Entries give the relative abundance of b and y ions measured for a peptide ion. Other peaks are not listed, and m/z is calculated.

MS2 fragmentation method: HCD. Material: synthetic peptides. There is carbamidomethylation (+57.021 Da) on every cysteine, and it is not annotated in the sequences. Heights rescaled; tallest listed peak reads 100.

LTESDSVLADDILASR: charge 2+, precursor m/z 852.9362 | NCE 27
973.531/100 [y9] 860.447/73 [y8] 789.410/31 [y7] 1159.632/22 [y11]
1072.600/21 [y10] 1361.691/19 [y13] 1274.659/14 [y12] 333.188/13 [y3]
446.272/11 [y4] 674.383/11 [y6] 215.139/10 [b2] 559.356/10 [y5]
732.341/10 [b7] 1490.733/9 [y14] 262.151/8 [y2] 546.241/8 [b5]
633.273/5 [b6] 431.214/4 [b4] 845.425/4 [b8] 175.119/3 [y1]
344.182/3 [b3] 916.462/2 [b9] 745.870/1 [y14++] 796.394/1 [y15++]
1146.516/1 [b11]

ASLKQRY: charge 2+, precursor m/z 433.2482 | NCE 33
594.336/100 [y4] 466.241/71 [y3] 397.730/42 [y6++] 707.420/40 [y5]
354.214/22 [y5++] 297.672/19 [y4++] 794.452/15 [y6] 159.076/12 [b2]
338.182/12 [y2] 182.081/11 [y1] 342.711/7 [b6++]

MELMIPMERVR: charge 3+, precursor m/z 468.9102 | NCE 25
572.820/100 [y9++] 637.341/49 [y10++] 516.278/30 [y8++] 261.090/22 [b2]
394.216/11 [y6++] 450.758/11 [y7++] 374.174/5 [b3] 787.424/4 [y6]
175.119/1 [y1]